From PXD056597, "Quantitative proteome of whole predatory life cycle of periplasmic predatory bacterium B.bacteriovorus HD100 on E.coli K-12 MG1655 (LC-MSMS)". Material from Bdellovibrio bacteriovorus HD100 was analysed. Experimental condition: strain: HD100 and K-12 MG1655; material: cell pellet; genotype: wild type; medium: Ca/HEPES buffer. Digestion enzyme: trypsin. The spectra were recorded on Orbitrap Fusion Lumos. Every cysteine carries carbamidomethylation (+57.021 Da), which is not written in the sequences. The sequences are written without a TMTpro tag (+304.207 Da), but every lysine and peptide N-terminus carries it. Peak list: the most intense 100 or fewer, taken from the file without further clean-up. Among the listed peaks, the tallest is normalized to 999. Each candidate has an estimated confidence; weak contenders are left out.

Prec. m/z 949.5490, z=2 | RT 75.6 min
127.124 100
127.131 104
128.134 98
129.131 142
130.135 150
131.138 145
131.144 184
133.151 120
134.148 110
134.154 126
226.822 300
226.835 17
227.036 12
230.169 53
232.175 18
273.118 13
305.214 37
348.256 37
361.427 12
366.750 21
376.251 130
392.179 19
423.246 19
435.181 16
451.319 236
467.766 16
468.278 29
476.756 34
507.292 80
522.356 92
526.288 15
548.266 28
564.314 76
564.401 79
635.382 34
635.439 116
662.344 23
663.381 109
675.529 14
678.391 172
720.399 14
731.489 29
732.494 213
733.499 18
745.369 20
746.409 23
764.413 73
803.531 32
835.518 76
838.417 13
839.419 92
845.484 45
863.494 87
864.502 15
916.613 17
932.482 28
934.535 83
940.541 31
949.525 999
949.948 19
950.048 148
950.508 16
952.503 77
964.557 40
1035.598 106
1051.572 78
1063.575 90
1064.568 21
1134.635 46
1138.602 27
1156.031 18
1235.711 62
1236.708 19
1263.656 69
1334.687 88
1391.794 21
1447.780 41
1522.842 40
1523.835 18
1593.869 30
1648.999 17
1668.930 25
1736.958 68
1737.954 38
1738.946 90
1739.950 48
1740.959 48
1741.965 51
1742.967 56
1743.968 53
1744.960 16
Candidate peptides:
  AMGVTVAEAEALK	0.99
Theoretical neutral mass: 1897.0840 Da
Bonds covered: 10 of 12
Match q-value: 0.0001
Observed mass: 1897.083 Da
Order not shown by the fragments: T5-V6, A9-E10
Interpreted peaks:
ion	m/z
tag reporter	127.12
tag reporter	127.13
tag reporter	128.13
tag reporter	129.13
tag reporter	130.14
tag reporter	131.14
tag reporter	131.14
tag reporter	133.15
tag reporter	134.15
tag reporter	134.15
whole tag	305.21
a1	348.26
b1	376.25
y1	451.32
b2	507.29
b3	564.31
y2	564.40
a4	635.38
y3	635.44
b4	663.38
b5-H2O	746.41
y5	835.52
b6-H2O	845.48
b6	863.49
b6 isotope	864.50
b7	934.54
precursor-H2O++	940.54
y6	964.56
y7	1035.60
b8	1063.58
y9	1235.71
y9 isotope	1236.71
b10	1263.66
b11	1334.69
y11	1391.79
b12	1447.78
y12	1522.84
y12 isotope	1523.84